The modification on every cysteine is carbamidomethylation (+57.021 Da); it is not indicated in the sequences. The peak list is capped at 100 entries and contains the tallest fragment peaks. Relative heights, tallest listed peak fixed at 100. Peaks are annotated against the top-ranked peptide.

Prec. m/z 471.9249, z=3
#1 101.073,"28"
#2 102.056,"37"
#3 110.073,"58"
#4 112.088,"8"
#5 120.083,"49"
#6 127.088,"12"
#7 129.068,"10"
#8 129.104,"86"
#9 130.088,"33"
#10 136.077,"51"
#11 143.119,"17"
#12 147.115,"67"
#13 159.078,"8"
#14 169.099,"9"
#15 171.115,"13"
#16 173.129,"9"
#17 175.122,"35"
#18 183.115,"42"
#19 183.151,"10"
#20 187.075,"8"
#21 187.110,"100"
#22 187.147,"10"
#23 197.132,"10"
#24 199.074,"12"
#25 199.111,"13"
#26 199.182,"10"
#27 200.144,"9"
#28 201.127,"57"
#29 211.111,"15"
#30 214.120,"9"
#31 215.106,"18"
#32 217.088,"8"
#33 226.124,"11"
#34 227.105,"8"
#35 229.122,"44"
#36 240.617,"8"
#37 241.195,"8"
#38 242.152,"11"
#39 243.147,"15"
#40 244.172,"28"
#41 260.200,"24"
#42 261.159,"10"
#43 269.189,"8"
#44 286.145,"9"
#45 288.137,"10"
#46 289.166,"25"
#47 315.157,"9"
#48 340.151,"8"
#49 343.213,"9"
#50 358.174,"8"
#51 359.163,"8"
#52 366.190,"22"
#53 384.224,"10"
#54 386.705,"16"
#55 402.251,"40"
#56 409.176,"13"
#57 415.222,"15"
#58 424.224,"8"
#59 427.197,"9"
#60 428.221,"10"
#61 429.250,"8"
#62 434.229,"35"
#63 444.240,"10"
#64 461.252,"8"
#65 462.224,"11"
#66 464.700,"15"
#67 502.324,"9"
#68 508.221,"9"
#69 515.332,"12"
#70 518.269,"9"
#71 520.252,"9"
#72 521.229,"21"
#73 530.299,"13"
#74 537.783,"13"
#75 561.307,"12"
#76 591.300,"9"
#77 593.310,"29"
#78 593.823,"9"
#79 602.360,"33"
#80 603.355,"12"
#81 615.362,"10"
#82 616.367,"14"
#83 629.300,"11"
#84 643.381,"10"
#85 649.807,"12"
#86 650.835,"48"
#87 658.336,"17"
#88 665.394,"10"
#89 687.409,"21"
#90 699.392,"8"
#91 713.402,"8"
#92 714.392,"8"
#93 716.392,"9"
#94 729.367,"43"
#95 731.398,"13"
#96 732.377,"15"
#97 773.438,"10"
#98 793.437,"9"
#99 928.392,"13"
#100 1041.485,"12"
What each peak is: y1 +K (147.12); y2 +L (260.20); y3 2+ +L (187.15); y4 +E (502.32); y5 +Y (665.39); y6 +Q (793.44); y9 2+ +GSH (537.78); y11 2+ +PE (650.84); y11 3+ (434.23); b9 (1041.49); b9 2+ (521.23); y1-H2O (129.10); y1-NH3 (130.09); y10-H2O 2+ (593.31); a2 (183.15); PEGSH internal (508.22); imm. Q (101.07); imm. E (102.06); imm. H (110.07); imm. Y (136.08)
Best hit: IPEGSHQYELLK (prob. 99%)
Monoisotopic mass: 1412.7300 Da | Matched intensity: 32% | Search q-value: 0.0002 | Cleavage: one end was not made by the enzyme | Order not shown by the fragments: P2-E3, G4-H6

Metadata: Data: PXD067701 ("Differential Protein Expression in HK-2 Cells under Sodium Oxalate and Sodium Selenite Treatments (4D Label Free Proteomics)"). Taxonomy: Homo sapiens. Experimental condition: strain: HK-2; material: cells; treatment: sodium oxalate. Enzymatic digestion was performed using trypsin. Recorded with HCD fragmentation (instrument: Q Exactive).